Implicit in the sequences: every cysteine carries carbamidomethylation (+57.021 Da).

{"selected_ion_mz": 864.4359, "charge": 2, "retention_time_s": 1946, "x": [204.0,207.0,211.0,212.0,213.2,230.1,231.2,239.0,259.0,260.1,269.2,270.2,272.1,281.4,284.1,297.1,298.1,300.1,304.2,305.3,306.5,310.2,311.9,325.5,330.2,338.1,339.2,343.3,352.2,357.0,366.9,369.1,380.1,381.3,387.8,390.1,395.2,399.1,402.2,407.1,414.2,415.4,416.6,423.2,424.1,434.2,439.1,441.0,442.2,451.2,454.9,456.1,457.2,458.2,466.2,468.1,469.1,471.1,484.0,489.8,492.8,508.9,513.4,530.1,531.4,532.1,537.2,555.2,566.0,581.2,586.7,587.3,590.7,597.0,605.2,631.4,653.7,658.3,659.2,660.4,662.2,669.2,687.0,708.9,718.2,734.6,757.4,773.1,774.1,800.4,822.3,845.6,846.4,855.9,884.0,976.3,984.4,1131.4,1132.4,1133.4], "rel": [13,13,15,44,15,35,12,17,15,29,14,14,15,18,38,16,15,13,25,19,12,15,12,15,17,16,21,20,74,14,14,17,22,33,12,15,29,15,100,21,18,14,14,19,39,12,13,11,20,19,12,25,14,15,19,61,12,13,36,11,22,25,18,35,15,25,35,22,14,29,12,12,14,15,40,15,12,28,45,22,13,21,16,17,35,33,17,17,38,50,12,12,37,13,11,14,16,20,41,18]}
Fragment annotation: 204.0 y2 | 402.2 y4 | 530.1 y5 | 631.4 y6 | 845.6 y8 | 976.3 y9 | 352.2 b3 | 451.2 b4 | 984.4 b9 | 423.2 a4 or y8++
Peptide call: VDHVDSVMTITQPTGK (99%)
Molecular formula: C73H122N20O26S
Calculated mass: 1726.8560 Da
Mass error: +0.7 ppm
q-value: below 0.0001
Organism: Bacillus subtilis
Measured neutral mass: 1726.857 Da

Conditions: Sample: Bacillus subtilis subsp. subtilis NCIB 3610 = ATCC 6051 = DSM 10. Experimental condition: strain: NCIB 3610; material: pellicle biofilm cells; time: 28 h. The protease here was trypsin. The spectra were recorded with HCD fragmentation. Fragment m/z values are accurate only to about 0.5.